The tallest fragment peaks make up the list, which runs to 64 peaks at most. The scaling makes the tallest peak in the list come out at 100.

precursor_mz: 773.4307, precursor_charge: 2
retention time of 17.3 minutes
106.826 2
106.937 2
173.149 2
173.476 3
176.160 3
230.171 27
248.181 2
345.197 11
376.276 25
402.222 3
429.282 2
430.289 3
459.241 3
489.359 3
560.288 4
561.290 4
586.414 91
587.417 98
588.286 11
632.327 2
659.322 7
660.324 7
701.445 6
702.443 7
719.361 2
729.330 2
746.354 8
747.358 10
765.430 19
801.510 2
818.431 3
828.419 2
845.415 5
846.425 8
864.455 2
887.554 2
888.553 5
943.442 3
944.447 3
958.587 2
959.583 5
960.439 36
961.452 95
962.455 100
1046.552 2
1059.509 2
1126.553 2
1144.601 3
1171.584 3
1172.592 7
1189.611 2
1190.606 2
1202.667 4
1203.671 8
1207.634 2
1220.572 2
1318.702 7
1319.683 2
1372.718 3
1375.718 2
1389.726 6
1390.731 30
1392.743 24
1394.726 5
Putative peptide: (tmt)-DGGEASVDPLK(tmt) (0.99)
Formula: C61[13C]8H114N14[15N]2O23
Bond coverage: 10 of 10
Source protein: Fibrocystin-L (CHLRE_07g340450v5, A0A2K3DKH4)
Protein positions: 1433-1443
Protein's organism: Chlamydomonas reinhardtii
Observed mass: 1544.847 Da
Residues whose order the peaks leave open: none
Fragment assignments: [(586.414, "y3+"), (960.439, "b8+"), (230.171, "intact tag"), (376.276, "y1+"), (345.197, "b1+"), (588.286, "b4+"), (746.354, "b6+"), (659.322, "b5+"), (701.445, "y4+"), (845.415, "b7+"), (560.288, "a4+"), (489.359, "y2+"), (459.241, "b3+"), (402.222, "b2+"), (887.554, "y6+"), (958.587, "y7+")]

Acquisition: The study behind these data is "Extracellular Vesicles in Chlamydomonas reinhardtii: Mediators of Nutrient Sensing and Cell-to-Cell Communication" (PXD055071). Sample: Chlamydomonas reinhardtii. Experimental condition: material: extracellular vesicles from culture medium. Proteolysis: trypsin. Fragment spectra were generated by HCD and measured on Orbitrap Fusion.